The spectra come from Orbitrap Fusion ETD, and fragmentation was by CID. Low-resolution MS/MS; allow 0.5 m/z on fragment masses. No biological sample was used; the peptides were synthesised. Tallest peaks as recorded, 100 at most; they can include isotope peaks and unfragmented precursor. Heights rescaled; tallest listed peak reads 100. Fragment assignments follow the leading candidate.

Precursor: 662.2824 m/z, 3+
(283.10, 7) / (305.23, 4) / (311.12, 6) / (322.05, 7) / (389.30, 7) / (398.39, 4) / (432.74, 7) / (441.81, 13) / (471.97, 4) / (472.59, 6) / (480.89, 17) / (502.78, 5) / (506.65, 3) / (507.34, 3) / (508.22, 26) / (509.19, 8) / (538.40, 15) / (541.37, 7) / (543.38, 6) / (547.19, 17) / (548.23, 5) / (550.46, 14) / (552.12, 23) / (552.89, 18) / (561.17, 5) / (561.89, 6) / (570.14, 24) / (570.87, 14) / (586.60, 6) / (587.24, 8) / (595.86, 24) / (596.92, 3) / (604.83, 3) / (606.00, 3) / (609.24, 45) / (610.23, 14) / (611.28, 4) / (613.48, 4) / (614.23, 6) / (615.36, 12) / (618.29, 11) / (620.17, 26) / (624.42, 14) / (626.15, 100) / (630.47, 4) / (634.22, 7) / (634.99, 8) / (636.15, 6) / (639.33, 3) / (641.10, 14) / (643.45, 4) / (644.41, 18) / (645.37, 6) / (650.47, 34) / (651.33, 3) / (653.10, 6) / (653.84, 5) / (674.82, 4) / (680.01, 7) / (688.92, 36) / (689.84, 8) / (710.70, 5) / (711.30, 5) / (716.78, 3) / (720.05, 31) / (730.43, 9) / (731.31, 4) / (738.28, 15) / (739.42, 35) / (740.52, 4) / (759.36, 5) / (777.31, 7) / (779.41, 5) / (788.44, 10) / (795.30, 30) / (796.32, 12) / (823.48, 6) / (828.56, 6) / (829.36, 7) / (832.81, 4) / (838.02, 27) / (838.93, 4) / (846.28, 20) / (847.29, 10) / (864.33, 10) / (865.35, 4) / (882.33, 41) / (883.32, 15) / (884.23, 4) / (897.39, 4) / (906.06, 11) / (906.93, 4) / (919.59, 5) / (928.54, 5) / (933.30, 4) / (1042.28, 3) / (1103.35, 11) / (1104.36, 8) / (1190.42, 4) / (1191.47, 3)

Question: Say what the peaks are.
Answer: a2 at 283.10; b2 at 311.12; y2 at 322.05; y7 2+ at 441.81; y3 at 508.22; y3 13C at 509.19; b4 at 547.19; b4 13C at 548.23; b9 2+ at 552.12; y9 2+ at 570.14; b10 2+ at 595.86; y4 at 609.24; y4 13C at 610.23; b11-H2O 2+ at 615.36; b11 2+ at 624.42; b5 at 644.41; b5 13C at 645.37; b12 2+ at 688.92; y12 2+ at 720.05; b13-H2O 2+ at 730.43; y5 at 738.28; b13 2+ at 739.42; b6 at 759.36; y6-H2O at 777.31; y13 2+ at 788.44; y6 at 795.30; y6 13C at 796.32; y14 2+ at 838.02; b7 at 846.28; b7 13C at 847.29; y7-H2O at 864.33; y7 at 882.33; y7 13C at 883.32; b15 2+ at 906.06; y8 at 1042.28; b9 at 1103.35; b9 13C at 1104.36; b10 at 1190.42; b10 13C at 1191.47

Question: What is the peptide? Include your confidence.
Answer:
  FYVHPDSPC[Carbamidomethyl]SGETWM[Oxidation]R [very high, 99%]

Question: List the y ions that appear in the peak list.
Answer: y2, y3, y4, y5, y6, y7, y8, y9, y12, y13 and y14.